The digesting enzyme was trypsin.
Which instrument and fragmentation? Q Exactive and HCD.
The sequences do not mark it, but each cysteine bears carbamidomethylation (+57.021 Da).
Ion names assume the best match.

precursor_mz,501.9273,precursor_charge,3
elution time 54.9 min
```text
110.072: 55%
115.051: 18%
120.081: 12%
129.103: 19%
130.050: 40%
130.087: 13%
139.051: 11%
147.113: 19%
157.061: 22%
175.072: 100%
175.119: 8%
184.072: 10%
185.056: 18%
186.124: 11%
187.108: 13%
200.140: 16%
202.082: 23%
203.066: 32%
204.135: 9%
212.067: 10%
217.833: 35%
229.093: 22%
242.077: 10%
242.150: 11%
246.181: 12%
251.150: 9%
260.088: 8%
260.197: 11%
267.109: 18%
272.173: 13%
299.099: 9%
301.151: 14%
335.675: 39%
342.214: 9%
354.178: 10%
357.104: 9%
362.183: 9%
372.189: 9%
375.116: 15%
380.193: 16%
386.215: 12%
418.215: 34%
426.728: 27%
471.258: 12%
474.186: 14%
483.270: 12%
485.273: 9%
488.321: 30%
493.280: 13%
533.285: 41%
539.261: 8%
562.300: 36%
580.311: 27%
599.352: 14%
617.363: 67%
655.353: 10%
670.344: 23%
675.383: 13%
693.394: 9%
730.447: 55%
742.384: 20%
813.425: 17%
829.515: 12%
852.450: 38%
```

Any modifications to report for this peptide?
Modified: yes (a diglycine remnant of ubiquitin on K11).

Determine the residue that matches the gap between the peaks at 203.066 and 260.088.
The separation is 57.022, consistent with glycine (G) at residue mass 57.021.

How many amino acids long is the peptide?
It contains 13 residues.

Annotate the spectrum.
y1	147.113
y2	246.181
y3	488.321
y4	617.363
y5	730.447
y6	829.515
b2	203.066
b3	260.088
b4	375.116
b5	474.186
y1-H2O	129.103
y1-NH3	130.087
y4-H2O	599.352
b2-H2O	185.056
b3-H2O	242.077
b4-H2O	357.104
a2	175.072
int. VSN	301.151
int. EK(+114.04)V	471.258
int. IEK(+114.04)	485.273

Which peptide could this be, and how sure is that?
{"DSGDVSNVIEK(+114.04)VK": "99%"}
Looks chimeric with: HELLSLASSNHLGK, charge 3, m/z 502.61; its peaks: y2 204.135, b2 267.109, b3 380.193, b4 493.280, b5 580.311, y6 655.353, b6 693.394, y7 742.384, y8 813.425